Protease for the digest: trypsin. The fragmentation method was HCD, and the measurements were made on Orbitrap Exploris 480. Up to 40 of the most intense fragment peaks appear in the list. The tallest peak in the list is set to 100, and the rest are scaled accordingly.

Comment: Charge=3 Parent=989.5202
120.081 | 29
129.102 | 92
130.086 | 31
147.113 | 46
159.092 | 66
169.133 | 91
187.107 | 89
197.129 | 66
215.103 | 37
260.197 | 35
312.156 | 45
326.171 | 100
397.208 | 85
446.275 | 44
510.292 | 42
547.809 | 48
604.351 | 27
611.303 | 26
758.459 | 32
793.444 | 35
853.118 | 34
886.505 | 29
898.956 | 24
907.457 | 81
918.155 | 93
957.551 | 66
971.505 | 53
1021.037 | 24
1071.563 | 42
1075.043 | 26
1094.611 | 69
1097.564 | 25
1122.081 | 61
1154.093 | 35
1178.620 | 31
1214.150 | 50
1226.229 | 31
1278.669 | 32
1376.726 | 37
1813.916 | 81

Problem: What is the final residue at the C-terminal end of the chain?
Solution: It is lysine (K).

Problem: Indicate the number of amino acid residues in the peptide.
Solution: It contains 26 residues.

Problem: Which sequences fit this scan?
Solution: DVPVEALTTVKPYCNEIHAQAQLWLK
Posterior probability: 0.99
Runners-up: -

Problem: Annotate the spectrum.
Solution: 147.113 y1 | 260.197 y2 | 446.275 y3 | 758.459 y6 | 957.551 y8 | 1094.611 y9 | 547.809 y9²⁺ | 604.351 y10²⁺ | 1813.916 y15 | 907.457 y15²⁺ | 971.505 y16²⁺ | 1021.037 y17²⁺ | 1071.563 y18²⁺ | 1122.081 y19²⁺ | 1178.620 y20²⁺ | 1214.150 y21²⁺ | 1278.669 y22²⁺ | 1376.726 y24²⁺ | 918.155 y24³⁺ | 215.103 b2 | 312.156 b3 | 611.303 b6 | 129.102 y1-H2O | 130.086 y1-NH3 | 187.107 a2 | 169.133 internal VP-CO | 197.129 internal VP | 326.171 internal PVE | 397.208 internal PVEA | 510.292 internal PVEAL | 159.092 imm W